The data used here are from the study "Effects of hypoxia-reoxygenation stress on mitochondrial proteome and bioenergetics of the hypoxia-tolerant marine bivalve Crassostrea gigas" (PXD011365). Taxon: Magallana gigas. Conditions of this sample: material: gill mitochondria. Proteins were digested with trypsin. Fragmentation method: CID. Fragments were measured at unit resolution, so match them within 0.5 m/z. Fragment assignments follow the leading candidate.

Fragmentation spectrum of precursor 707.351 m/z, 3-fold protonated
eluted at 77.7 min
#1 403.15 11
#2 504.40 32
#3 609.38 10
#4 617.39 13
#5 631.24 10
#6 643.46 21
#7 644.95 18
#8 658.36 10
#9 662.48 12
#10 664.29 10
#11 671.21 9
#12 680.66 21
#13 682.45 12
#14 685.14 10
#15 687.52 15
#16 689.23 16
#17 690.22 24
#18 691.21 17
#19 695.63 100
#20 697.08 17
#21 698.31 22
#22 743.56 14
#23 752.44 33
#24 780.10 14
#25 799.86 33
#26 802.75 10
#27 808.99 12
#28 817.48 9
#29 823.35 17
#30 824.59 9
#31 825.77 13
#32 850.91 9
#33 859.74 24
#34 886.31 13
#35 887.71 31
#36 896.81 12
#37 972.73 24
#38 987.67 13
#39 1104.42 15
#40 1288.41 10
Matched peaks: 403.15 (y(3)); 504.40 (y(4)); 609.38 (b(11)^2); 617.39 (y(5)); 644.95 (b(12)^2); 658.36 (b(7)); 743.56 (b(14)-18^2); 752.44 (b(14)^2); 799.86 (b(15)-18^2); 808.99 (b(15)^2); 859.74 (b(16)^2); 887.71 (y(15)-18^2); 896.81 (y(15)^2); 972.73 (y(17)-18^2); 987.67 (b(18)^2); 1104.42 (b(10)); 1288.41 (b(12))
Candidate: GTGLEEAMEWLANTLTQQK
Reliability: 90%
Elemental formula: C91H146N24O32S
Observed mass: 2119.031 Da